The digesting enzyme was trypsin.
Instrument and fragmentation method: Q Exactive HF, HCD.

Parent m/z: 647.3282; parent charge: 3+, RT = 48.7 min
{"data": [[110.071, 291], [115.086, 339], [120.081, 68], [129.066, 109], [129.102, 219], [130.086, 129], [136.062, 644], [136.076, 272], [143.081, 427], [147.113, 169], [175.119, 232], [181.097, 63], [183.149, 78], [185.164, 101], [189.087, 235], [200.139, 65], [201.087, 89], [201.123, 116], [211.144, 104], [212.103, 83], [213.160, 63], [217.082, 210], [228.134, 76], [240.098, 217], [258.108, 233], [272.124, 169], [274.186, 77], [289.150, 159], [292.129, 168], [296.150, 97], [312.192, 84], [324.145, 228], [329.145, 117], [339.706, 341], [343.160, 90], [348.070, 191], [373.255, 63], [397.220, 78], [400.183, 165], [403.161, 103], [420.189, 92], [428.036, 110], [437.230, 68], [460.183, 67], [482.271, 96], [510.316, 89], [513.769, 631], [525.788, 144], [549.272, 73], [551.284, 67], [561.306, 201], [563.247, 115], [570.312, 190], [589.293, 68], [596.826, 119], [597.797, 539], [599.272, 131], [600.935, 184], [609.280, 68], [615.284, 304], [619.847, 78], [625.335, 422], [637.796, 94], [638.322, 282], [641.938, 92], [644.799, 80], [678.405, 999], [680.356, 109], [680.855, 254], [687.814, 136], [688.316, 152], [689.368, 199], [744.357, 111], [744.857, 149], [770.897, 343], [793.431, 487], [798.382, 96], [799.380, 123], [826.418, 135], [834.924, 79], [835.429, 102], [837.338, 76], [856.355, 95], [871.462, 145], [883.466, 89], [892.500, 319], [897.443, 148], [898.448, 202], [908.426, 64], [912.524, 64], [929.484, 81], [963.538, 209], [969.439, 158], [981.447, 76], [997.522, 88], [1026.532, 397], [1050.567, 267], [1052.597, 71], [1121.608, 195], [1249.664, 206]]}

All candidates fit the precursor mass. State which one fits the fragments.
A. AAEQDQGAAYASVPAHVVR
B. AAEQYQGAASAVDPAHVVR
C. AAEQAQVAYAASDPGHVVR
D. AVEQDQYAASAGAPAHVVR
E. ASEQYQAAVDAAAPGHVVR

Best fit: B
Matches (b and y ions) = 11 for A, 25 for B, 10 for C, 6 for D and 4 for E.

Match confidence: 0.99
Ions assigned:
678.405  y6
793.431  y7
143.081  b2
625.335  y13^2
770.897  y15^2
339.706  y6^2
115.086  a2
892.500  y8
110.071  imm. H
136.076  imm. Y
1050.567  y10
680.855  y14-NH3^2
258.108  internal-EQ
175.119  y1
240.098  internal-EQ-H2O
963.538  y9
1249.664  y13
561.306  y11^2
689.368  y14^2
1121.608  y11
272.124  b3
292.129  internal-QY
400.183  b4
525.788  y10^2
826.418  y16-NH3^2
596.826  y12^2
329.145  internal-AEQ
563.247  b5
680.356  y14-H2O^2
129.066  internal-GA
835.429  y16^2 M+1
482.271  y9^2
420.189  internal-QYQ
201.087  internal-AE
510.316  y4
834.924  y16^2
397.220  y7^2
274.186  y2
373.255  y3